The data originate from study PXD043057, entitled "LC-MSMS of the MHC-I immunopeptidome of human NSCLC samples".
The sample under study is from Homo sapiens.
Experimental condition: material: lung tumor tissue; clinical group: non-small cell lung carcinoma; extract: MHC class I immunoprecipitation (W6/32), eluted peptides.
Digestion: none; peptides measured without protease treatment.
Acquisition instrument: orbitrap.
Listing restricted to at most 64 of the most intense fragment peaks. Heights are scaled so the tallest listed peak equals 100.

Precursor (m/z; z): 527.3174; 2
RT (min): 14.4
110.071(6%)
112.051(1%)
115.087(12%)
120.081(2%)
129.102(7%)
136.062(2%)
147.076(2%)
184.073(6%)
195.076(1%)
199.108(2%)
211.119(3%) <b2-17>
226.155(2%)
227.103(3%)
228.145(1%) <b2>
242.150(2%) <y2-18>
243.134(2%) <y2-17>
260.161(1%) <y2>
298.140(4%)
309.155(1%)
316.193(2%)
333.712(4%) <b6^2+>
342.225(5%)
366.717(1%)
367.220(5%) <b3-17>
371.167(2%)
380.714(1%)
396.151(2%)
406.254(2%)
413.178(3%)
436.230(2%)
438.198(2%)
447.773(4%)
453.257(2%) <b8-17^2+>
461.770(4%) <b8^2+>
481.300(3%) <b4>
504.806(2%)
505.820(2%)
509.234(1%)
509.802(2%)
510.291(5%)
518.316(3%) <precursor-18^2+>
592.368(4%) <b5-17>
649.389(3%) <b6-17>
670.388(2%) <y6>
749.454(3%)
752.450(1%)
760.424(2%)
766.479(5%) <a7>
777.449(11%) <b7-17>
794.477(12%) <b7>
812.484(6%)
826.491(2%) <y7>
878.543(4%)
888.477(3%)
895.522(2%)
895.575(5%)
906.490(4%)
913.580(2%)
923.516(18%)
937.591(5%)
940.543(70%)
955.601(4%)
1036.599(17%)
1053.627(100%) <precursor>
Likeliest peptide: ARRPKGQQL (firm)
PTMs: none
Elemental formula: C44H80N18O12
Monoisotopic mass: 1052.6203 Da
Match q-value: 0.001
Protein: Endoplasmic reticulum aminopeptidase 2 (ERAP2, Q6P179)
Location: 863-871
Organism: Homo sapiens
Precursor neutral mass: 1052.620 Da
Order taken from the database: A1-R2, K5-G6